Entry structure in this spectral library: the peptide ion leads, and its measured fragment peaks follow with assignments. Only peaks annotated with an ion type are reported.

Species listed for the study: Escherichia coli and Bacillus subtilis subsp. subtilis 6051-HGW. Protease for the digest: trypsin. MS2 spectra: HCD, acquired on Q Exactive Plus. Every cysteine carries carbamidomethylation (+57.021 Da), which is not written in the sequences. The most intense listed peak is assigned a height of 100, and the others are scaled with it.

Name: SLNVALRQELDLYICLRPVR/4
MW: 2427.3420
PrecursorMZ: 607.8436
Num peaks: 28
173.128 84 a2
175.118 7 y1
186.123 8 y3++
201.123 16 b2
214.117 4 int(NV)
228.133 1 int(LN)
285.154 1 int(NVA)
315.165 11 b3
320.714 1 y5++
371.239 5 y3
392.219 1 y6-NH3++
497.765 1 b9-NH3++
538.803 10 y8++
595.344 26 y9++
611.002 6 y14+++
623.392 1 y5-NH3
648.696 18 y15+++
652.857 14 y10++
672.376 51 y16+++
705.397 31 y17+++
709.400 10 y11++
743.412 100 y18+++
783.422 6 y6-NH3
800.451 1 y6
829.441 1 y13-NH3++
837.948 5 y13++
896.505 3 y7-NH3
999.546 2 y16-NH3++
Match confidence: 99%

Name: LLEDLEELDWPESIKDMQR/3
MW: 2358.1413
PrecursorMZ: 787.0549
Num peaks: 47
175.119 5 y1
199.181 90 a2
201.123 10 int(SI)
215.139 8 int(LE-CO)
227.066 3 int(ED-H2O)
227.176 44 b2
229.117 4 int(DL)
241.081 2 int(EE-H2O)
243.134 19 int(LE)
245.077 4 int(ED)
259.093 10 int(EE)
274.118 3 int(DW-CO)
302.115 3 int(DW)
340.151 10 int(LED-H2O)
354.167 3 int(LEE-H2O)
356.218 4 b3
358.160 34 int(LED)
372.179 3 int(LEE)
434.219 17 y3
439.235 4 y7++
453.235 4 b4-H2O
471.244 19 b4
487.203 21 int(EDLE)
549.248 10 y4
552.279 34 y9++
636.807 4 y10-NH3++
645.319 34 y10++
677.341 13 y5
702.833 16 y11++
750.366 3 y12-H2O++
759.377 14 y12++
814.891 5 y13-H2O++
823.896 25 y13++
877.462 14 y7
888.420 20 y14++
944.964 14 y15++
1002.469 14 y16++
1006.488 3 y8
1057.978 8 y17-H2O++
1058.488 12 y17-NH3++
1066.995 28 y17++
1085.552 3 y9-H2O
1103.551 100 y9
1123.539 9 y18++
1289.626 29 y10
1404.656 20 y11
1517.741 4 y12
Match confidence: 99%

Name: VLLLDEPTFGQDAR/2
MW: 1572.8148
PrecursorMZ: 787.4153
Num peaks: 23
120.081 30 imm. F
175.119 7 y1
185.165 46 a2
199.180 15 int(LL-CO)
213.160 86 b2
227.175 21 int(LL)
229.118 3 int(LD)
245.077 5 int(DE)
246.155 39 y2
249.123 14 int(TF)
326.244 47 b3
342.203 16 int(LLD)
358.162 4 int(LDE)
446.221 5 y8++
471.246 4 int(LLDE)
546.261 11 y5
554.354 3 b5
874.407 3 y8-NH3
891.431 100 y8
1020.472 26 y9
1135.506 59 y10
1248.583 28 y11
1361.672 14 y12
Match confidence: 99%